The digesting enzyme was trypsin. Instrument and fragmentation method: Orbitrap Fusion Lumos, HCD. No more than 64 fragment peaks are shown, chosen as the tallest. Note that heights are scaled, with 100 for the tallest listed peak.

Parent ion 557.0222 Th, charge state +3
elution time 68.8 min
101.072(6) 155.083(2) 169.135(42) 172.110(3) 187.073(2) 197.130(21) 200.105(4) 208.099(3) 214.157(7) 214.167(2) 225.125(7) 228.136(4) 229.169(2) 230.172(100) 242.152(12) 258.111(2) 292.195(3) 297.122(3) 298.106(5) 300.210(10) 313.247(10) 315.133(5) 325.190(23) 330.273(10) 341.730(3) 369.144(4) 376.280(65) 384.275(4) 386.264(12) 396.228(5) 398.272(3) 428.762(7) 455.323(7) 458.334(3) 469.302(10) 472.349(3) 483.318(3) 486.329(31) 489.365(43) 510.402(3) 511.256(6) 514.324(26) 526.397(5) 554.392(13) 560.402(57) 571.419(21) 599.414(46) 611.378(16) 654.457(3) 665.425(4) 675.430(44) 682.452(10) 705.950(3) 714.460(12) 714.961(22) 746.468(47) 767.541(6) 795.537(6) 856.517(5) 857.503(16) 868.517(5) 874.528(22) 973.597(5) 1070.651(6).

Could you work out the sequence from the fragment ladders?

The precursor has m/z 557.0222 and charge 3+, which gives a neutral mass of 1668.045 Da.

y fragments, read from the C-terminus, starting with one water and one proton (19.018):
y1 376.280: +357.262 = K(+229.16)
y2 489.365: +113.085 = L/I
y3 560.402: +71.037 = A
y4 675.430: +115.028 = D
y5 746.468: +71.038 = A
y6 874.528: +128.060 = Q
y7 973.597: +99.069 = V
y8 1070.651: +97.054 = P
Between the last y ion and the whole peptide (MH+): 598.40 = an unresolved gap

b series, N-terminal residue first, counted from a proton (1.007):
b2 242.152: +241.145 = maybe L/I + Q; order not shown
b3 599.414: +357.262 = K(+229.16)
b5 795.537: +196.123 = maybe P + V; order not shown

What the steps support is [241.145]K(tmt)PVQADALK(tmt); they leave the rest open. L stands for leucine or isoleucine, which have the same mass.

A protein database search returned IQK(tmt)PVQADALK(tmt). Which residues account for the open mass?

241.145 Da is IQ, whose residues add up to 241.143.
Calculated mass 1668.034 Da; observed 1668.045 Da.

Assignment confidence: high, 99%
Marked peaks: Q immonium at 101.072; internal-PV-28 at 169.135; internal-QA-28 at 172.110; internal-AD at 187.073; internal-PV at 197.130; internal-QA at 200.105; a2 at 214.157; b2-17 at 225.125; internal-VQ at 228.136; tag ion at 230.172; b2 at 242.152; internal-ADA at 258.111; b3^2+ at 300.210; internal-QAD at 315.133; internal-PVQ at 325.190; y1 at 376.280; internal-PVQA at 396.228; b5^2+ at 398.272; y6-18^2+ at 428.762; internal-K(tmt)P at 455.323; internal-QK(tmt)-28 at 458.334; internal-QK(tmt) at 486.329; y2 at 489.365; internal-PVQAD at 511.256; internal-K(tmt)PV at 554.392; y3 at 560.402; a3 at 571.419; b3 at 599.414; y4 at 675.430; internal-QK(tmt)PV at 682.452; y9-17^2+ at 705.950; y9^2+ at 714.460; y5 at 746.468; a5 at 767.541; b5 at 795.537; y6-18 at 856.517; y6-17 at 857.503; y6 at 874.528; y7 at 973.597; y8 at 1070.651